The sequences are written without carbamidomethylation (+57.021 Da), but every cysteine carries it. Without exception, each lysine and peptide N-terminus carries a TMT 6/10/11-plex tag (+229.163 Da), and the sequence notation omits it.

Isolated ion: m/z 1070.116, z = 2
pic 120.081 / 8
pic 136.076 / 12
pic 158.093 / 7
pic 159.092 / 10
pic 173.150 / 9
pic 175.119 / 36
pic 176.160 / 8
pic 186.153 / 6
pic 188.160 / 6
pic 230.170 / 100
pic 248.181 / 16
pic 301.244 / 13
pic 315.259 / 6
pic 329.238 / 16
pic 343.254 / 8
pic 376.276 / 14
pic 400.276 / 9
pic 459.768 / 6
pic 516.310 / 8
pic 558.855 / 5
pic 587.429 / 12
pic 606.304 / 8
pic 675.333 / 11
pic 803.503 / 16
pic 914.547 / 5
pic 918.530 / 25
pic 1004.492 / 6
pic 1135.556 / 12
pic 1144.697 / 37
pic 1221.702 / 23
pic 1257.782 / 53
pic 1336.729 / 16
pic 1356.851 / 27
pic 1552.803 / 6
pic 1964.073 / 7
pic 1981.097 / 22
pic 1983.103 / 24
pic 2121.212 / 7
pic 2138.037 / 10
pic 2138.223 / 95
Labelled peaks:
y1	175.119
y10	1221.702
y11	1336.729
y13	1552.803
b1	587.429
b3	803.503
b4	918.530
b6	1144.697
b7	1257.782
b8	1356.851
y1-NH3	158.093
imm(Y)	136.076
tag ion	230.170
Leading candidate: KTDDLLLVMSNLYR
Confidence: 0.99
Molecular formula: C90[13C]8H165N21[15N]2O27S
Order taken from the database: T2-D3, M9-Y13

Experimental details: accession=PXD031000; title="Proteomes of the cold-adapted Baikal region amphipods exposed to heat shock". Experimental condition: organism: Eulimnogammarus cyaneus; material: whole body; mixed conditions: heat shock (24.6 °C, 24 h), control 6 °C before and after exposition, pooled reference. Protein cleavage by trypsin. The spectra were recorded on Q Exactive. Fragment peaks have been charge-reduced to 1+ wherever their charge could be determined.